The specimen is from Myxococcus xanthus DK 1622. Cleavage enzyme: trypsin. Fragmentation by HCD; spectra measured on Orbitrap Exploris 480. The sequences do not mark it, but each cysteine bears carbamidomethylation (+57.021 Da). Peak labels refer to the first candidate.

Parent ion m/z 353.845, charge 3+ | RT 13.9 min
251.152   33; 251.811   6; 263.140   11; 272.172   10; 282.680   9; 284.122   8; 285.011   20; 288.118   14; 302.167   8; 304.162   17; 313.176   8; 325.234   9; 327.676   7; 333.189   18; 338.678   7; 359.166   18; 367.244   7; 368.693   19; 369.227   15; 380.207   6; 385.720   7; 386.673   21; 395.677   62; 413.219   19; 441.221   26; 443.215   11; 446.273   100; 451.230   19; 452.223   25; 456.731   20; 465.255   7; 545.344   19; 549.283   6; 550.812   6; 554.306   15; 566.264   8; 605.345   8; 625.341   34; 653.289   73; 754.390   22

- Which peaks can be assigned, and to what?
  304.162: y2 +ER | 441.221: y3 +H | 554.306: y4 +L | 625.341: y5 +A | 313.176: y5^2+ | 754.390: y6 +E | 413.219: y7^2+ +A | 456.731: y8^2+ +S | 443.215: b8^2+ | 368.693: y6-H2O^2+ | 288.118: int(SAE) | 451.230: int(EALH)

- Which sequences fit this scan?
  FSAEALHER
Chance of being right: 0.99
Next best: none close

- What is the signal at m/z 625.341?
  m/z 625.341: y5, the last 5 residues (ALHER), charge 1+.

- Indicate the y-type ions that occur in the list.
  y2, y3, y4, y5, y6, y7 and y8.